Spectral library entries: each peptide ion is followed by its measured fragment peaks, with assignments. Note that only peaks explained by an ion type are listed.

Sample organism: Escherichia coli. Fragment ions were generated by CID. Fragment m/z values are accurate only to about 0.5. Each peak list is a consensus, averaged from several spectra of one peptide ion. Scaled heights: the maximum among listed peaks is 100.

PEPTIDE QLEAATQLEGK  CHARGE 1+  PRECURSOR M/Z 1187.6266
675.5	2	y6
817.5	3	y8
837.4	2	b8-H2O
966.5	4	b9-H2O
1169.6	61	precursor-H2O
1170.5	100	precursor-NH3
Estimated confidence: secure

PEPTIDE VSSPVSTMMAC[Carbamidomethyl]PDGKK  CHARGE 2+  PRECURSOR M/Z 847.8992
332.2	9	y3
526.2	4	y5-H2O
544.3	21	y5
545.3	5	y5 isotope
613.4	8	y11(2+)
687.3	5	y6-NH3
704.2	23	y6
705.3	6	y6 isotope
711.5	100	y13(2+)
746.0	24	y14-H2O(2+)
755.0	53	y14(2+)
775.2	23	y7
776.3	7	y7 isotope
789.2	5	b8
798.5	12	y15(2+)
838.9	17	precursor-H2O(2+)
906.3	22	y8
907.3	9	y8 isotope
1037.3	17	y9
1038.3	8	y9 isotope
1138.3	13	y10
1139.3	6	y10 isotope
1151.2	5	b11
1225.3	22	y11
1226.3	12	y11 isotope
1363.2	5	b13
Estimated confidence: secure